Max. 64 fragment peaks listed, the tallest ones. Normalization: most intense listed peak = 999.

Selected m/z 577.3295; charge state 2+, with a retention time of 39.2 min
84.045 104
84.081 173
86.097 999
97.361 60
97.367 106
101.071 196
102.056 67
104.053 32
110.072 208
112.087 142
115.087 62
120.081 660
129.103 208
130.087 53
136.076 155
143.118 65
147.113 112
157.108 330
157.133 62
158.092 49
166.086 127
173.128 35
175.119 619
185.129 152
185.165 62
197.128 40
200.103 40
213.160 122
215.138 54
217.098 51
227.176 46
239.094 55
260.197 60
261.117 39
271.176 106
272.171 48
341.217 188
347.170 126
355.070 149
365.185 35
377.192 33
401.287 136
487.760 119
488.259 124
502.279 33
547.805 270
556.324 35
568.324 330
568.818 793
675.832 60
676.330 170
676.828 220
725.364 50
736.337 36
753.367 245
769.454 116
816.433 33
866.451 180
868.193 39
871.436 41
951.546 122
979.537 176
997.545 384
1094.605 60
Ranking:
* RPMPAAEILR 99%
Mods: none; Precursor mass error: +0.6 ppm; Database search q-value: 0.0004; From protein: Methionyl-tRNA formyltransferase (fmt, A1AZR0); Position in protein: 279-288; Taxon: Paracoccus denitrificans; Order not fixed by the main ion series: P2-M3, P4-E7
Explained peaks:
84.045	imm(E-H2O)
86.097	imm(L/I)
102.056	imm(E)
104.053	imm(M)
112.087	imm(R-NH3)
157.108	y1-H2O
158.092	y1-NH3
175.119	y1
227.176	internal IL
271.176	y2-NH3
377.192	b7²⁺
401.287	y3
568.324	parent-H2O²⁺
568.818	parent-NH3²⁺
736.337	b7-NH3
753.367	b7
769.454	y7
866.451	b8
951.546	a9
979.537	b9
997.545	y9

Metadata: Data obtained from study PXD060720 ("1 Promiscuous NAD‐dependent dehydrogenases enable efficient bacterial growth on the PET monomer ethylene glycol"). The sample was taken from Paracoccus denitrificans SD1. The peptides come from proteins digested with trypsin. Data were collected with HCD fragmentation on Orbitrap Exploris 480.